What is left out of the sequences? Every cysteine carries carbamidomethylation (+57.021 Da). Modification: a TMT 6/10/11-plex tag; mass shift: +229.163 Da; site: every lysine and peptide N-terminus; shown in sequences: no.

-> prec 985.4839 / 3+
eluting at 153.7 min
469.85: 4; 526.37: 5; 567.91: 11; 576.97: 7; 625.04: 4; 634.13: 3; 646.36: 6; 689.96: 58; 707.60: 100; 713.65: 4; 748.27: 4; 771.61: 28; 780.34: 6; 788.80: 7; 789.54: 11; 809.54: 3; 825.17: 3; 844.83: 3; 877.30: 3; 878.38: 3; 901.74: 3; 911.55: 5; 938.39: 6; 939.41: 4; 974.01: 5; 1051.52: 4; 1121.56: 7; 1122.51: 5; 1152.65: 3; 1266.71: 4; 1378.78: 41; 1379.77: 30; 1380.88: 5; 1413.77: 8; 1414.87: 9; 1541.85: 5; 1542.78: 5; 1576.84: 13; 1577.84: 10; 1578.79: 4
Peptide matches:
1) TAPFYELTNFYPCPFEDEQK: 99%
Mods: only the fixed ones; Monoisotopic mass: 2953.4250 Da; Mass error: +1.6 ppm; Cleavages seen: 11 of 19; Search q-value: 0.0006; Observed mass: 2953.430 Da; Residues whose order the peaks leave open: T1-F4, P12-C13, P14-F15, D17-K20
What each peak is: 567.91 b8-H2O++, 646.36 b4, 689.96 y9++, 707.60 b10++, 748.27 y4, 771.61 y10++, 809.54 b5, 844.83 y11++, 877.30 y5, 938.39 b6, 939.41 b6 13C, 1051.52 b7, 1121.56 y7, 1122.51 y7 13C, 1152.65 b8, 1266.71 b9, 1378.78 y9, 1379.77 y9 13C, 1413.77 b10, 1541.85 y10, 1542.78 y10 13C, 1576.84 b11, 1577.84 b11 13C

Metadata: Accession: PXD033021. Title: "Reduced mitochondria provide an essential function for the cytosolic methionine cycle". The sample was prepared from Paratrimastix pyriformis. Experimental condition: material: cells; tmt channels: differential centrifugation subcellular fractions (LOPIT). Digestion: trypsin. Spectra were recorded on Orbitrap Fusion using CID fragmentation. Low-resolution MS/MS; allow 0.5 m/z on fragment masses.